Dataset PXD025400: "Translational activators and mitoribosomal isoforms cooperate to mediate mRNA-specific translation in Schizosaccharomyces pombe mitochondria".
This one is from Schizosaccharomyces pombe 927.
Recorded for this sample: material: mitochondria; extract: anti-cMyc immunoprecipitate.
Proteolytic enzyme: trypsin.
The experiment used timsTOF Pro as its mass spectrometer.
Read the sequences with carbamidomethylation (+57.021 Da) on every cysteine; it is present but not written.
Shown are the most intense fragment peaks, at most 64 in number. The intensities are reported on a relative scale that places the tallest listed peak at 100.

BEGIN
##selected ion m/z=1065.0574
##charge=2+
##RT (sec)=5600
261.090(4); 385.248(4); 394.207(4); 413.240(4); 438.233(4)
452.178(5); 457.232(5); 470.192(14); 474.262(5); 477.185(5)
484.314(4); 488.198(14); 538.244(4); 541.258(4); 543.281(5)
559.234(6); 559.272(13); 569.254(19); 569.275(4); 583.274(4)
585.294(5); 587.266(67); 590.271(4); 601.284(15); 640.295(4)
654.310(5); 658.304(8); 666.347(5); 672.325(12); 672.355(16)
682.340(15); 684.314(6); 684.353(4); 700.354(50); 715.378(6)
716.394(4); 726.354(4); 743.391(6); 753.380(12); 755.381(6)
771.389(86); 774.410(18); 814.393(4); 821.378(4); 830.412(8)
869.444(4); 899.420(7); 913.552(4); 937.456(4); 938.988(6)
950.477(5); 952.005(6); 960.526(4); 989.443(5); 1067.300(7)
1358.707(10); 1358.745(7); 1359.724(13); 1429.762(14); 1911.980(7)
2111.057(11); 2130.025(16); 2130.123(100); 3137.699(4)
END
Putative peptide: EVSDGVIAPGYEPEALELLK (0.60); alternatively none of these (0.40)
Neutral mass: 2128.100 Da
Fragment ions: 470.192 b_5-H2O | 484.314 y_4-H2O | 488.198 b_5 | 559.272 a_6 | 569.254 b_6-H2O | 587.266 b_6 | 672.355 a_7 | 682.340 b_7-H2O | 700.354 b_7 | 715.378 y_13²⁺ | 743.391 a_8 | 753.380 b_8-H2O | 771.389 b_8 | 1358.707 y_12 | 1429.762 y_13